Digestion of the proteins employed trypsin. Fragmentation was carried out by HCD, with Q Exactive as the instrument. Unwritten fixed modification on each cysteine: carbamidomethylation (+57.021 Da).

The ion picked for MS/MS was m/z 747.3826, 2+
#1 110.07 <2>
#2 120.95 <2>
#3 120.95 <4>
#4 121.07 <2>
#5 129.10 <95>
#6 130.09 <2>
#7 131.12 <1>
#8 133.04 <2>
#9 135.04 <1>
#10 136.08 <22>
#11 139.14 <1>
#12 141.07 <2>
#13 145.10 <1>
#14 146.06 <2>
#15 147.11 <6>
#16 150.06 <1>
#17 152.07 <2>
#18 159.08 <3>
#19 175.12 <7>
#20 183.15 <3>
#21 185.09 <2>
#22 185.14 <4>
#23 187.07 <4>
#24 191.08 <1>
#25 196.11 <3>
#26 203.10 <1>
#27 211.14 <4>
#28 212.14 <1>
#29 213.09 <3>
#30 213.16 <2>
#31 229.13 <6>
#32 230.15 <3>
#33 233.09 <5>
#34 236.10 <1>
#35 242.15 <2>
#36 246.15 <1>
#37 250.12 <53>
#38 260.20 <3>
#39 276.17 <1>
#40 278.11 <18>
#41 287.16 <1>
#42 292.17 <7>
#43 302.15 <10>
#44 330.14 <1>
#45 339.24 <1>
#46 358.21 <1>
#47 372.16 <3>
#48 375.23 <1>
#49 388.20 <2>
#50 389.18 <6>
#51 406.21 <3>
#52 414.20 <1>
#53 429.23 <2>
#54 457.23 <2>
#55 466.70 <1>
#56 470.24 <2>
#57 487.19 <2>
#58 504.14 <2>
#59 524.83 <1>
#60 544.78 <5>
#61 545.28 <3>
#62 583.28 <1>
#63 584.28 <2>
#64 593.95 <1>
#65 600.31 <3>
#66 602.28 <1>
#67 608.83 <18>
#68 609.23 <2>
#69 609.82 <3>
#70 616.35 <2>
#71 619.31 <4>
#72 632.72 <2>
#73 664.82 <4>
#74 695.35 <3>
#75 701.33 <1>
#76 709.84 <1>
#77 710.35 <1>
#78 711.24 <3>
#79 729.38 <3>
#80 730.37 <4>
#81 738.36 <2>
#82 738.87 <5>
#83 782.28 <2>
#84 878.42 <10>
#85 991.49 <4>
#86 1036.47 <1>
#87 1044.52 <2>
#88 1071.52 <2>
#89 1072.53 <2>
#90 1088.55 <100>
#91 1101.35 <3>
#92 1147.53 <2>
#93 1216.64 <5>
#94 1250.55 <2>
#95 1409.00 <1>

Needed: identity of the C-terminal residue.
R (arginine).

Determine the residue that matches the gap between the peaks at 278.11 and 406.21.
gap=128.10; residue=lysine (K); residue mass=128.09

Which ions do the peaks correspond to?
175.12 (y1 +R), 246.15 (y2 +A), 619.31 (y6), 878.42 (y8 +MQ), 991.49 (y9 +I), 1088.55 (y10 +P), 544.78 (y10^2+), 1216.64 (y11 +K), 608.83 (y11^2+), 278.11 (b2 +NY), 406.21 (b3 +K), 616.35 (b5 +PI), 229.13 (y2-NH3), 602.28 (y6-NH3), 1071.52 (y10-NH3), 600.31 (y11-NH3^2+), 388.20 (b3-H2O), 389.18 (b3-NH3), 729.38 (b6-H2O), 730.37 (b6-NH3), 250.12 (a2), 738.36 (precursor-H2O^2+), 738.87 (precursor-NH3^2+), 141.07 (int TG-H2O), 159.08 (int TG), 183.15 (int PI-CO), 185.09 (int TT-H2O), 203.10 (int TT), 211.14 (int PI), 292.17 (int YK), 339.24 (int KPI), 136.08 (immonium Y), 1072.53 (y10-NH3 M+1)

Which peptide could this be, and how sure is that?
NYKPIMQTTGNAR
Est. probability: 99%
Alternative assignments: none

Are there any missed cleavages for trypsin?
Missed cleavages: none.